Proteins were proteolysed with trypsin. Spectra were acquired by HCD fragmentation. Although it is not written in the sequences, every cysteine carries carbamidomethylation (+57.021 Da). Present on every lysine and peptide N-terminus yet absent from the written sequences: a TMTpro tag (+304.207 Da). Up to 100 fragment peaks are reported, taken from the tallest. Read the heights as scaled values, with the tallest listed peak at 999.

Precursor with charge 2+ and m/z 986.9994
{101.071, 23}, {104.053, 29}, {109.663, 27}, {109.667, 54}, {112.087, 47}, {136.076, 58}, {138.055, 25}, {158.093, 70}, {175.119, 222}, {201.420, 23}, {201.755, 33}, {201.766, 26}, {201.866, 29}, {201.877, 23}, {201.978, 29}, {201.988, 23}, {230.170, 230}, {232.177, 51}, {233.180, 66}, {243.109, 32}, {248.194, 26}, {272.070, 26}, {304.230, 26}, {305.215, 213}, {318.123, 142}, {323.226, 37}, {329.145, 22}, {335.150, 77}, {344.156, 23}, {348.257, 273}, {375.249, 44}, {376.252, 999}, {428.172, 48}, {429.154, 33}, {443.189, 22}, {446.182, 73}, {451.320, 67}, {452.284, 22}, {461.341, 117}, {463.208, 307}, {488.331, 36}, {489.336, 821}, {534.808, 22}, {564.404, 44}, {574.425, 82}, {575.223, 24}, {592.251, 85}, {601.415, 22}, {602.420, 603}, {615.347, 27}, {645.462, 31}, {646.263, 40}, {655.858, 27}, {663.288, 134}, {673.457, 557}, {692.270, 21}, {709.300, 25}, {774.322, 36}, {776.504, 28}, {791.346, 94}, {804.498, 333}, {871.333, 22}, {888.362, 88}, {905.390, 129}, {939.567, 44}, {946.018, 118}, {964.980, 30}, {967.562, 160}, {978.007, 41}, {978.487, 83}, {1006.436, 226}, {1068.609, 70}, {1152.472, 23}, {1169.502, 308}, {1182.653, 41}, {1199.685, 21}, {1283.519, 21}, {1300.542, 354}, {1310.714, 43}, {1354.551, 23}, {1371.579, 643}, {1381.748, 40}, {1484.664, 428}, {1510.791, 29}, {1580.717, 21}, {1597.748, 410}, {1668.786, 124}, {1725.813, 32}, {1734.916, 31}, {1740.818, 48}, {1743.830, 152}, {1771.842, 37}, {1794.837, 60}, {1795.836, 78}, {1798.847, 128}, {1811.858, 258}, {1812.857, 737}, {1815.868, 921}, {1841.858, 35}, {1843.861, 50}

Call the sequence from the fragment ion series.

The precursor at m/z 986.9994 with charge 2+ has a neutral mass of 1971.984 Da.

Stepping through the y ions from the C-terminus, beginning from water plus a proton (19.018):
y1 175.119: +156.101 = R
y2 335.150: +160.031 = C(+57.02)
y3 463.208: +128.058 = Q
y4 592.251: +129.043 = E
y5 663.288: +71.037 = A
y6 791.346: +128.058 = Q
y7 905.390: +114.044 = N
y8 1006.436: +101.046 = T
y9 1169.502: +163.066 = Y
y10 1300.542: +131.040 = M
y11 1371.579: +71.037 = A
y12 1484.664: +113.085 = L/I
y13 1597.748: +113.084 = L/I
How far from the last y ion to MH+? 375.24 = A with the terminal +304.21

The b series is read from the N-terminus and starts from a proton (1.007):
b1 376.252: +375.245 = A with the terminal +304.21
b2 489.336: +113.084 = L/I
b3 602.420: +113.084 = L/I
b4 673.457: +71.037 = A
b5 804.498: +131.041 = M
b6 967.562: +163.064 = Y
b7 1068.609: +101.047 = T
b8 1182.653: +114.044 = N
b9 1310.714: +128.061 = Q
b10 1381.748: +71.034 = A
b11 1510.791: +129.043 = E
From: last b ion; to: whole peptide (MH+ - H2O); difference: 444.19 = a gap, left open

The matching sequence is ALLAMYTNQAEQCR, which has a calculated mass of 1971.983 Da. The steps do not tell L from I, so the letters chosen there are not shown by the ladders.

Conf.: 0.99
Fragment ions: 376.252: b1, 489.336: b2, 1371.579: y11, 602.420: b3, 673.457: b4, 1484.664: y12, 1597.748: y13, 1300.542: y10, 804.498: b5, 1169.502: y9, 463.208: y3, 348.257: a1, 1006.436: y8, 175.119: y1, 305.215: tag ion, 967.562: b6, 318.123: y2-NH3, 663.288: y5, 905.390: y7, 461.341: a2, 791.346: y6, 888.362: y7-NH3, 592.251: y4, 978.487: precursor-NH3(2+), 574.425: a3, 335.150: y2, 446.182: y3-NH3, 1068.609: b7, 158.093: y1-NH3, 136.076: imm Y, 112.087: imm R-NH3, 939.567: a6, 1310.714: b9, 1182.653: b8, 646.263: y5-NH3, 1381.748: b10, 774.322: y6-NH3, 243.109: internal NQ, 645.462: a4, 104.053: imm M, 1510.791: b11, 776.504: a5, 575.223: y4-NH3, 1354.551: y11-NH3, 344.156: internal TNQ, 1152.472: y9-NH3, 101.071: imm Q, 443.189: internal NQAE, 329.145: internal QAE, 1283.519: y10-NH3, 1580.717: y13-NH3